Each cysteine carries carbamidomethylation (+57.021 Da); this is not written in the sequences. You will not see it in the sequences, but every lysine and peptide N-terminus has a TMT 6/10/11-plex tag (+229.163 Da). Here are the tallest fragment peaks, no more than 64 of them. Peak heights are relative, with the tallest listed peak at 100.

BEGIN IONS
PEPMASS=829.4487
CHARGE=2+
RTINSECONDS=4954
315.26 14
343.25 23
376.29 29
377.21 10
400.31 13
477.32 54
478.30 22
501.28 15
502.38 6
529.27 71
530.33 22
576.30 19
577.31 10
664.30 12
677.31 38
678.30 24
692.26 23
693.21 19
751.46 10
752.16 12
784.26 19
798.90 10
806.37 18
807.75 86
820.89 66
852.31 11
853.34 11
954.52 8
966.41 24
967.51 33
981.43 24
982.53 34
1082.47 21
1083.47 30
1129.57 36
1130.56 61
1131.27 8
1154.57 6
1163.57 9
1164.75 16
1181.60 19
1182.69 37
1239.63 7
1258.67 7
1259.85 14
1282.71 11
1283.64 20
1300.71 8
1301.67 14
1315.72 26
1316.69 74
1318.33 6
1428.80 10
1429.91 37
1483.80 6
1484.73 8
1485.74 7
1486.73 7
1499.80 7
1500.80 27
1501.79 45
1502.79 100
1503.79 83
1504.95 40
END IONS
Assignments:
* 315.26 = a1
* 343.25 = b1
* 376.29 = y1
* 377.21 = y1 iso1
* 400.31 = b2
* 477.32 = y2
* 478.30 = y2 iso1
* 501.28 = a3
* 529.27 = b3
* 530.33 = b3 iso1
* 576.30 = y3
* 664.30 = a4
* 677.31 = y4
* 692.26 = b4
* 806.37 = y5
* 820.89 = precursor-H2O++
* 852.31 = b5
* 966.41 = y6
* 981.43 = b6
* 1082.47 = b7
* 1129.57 = y7
* 1163.57 = b8-H2O
* 1181.60 = b8
* 1258.67 = y8
* 1282.71 = b9
* 1315.72 = y9
Best hit: LGEYCETVTK
Estimated confidence: almost certain
Alternatives: none close
Modified residues: only the fixed ones; Chemical formula: C67[13C]8H122N14[15N]2O23S; Calculated mass: 1656.8799 Da; Precursor error: +1.8 ppm; Intensity explained: 40%; Backbone bonds with an ion: 9 of 9; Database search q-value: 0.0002; Taxon: Paratrimastix pyriformis; Residues the ladder does not order: none

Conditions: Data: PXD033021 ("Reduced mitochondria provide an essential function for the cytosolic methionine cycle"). Organism: Paratrimastix pyriformis. Sample conditions: material: cells; tmt channels: differential centrifugation subcellular fractions (LOPIT). Protein digestion was performed with trypsin. Note that the data were acquired on Orbitrap Fusion with CID fragmentation. Fragment tolerance: 0.5 m/z.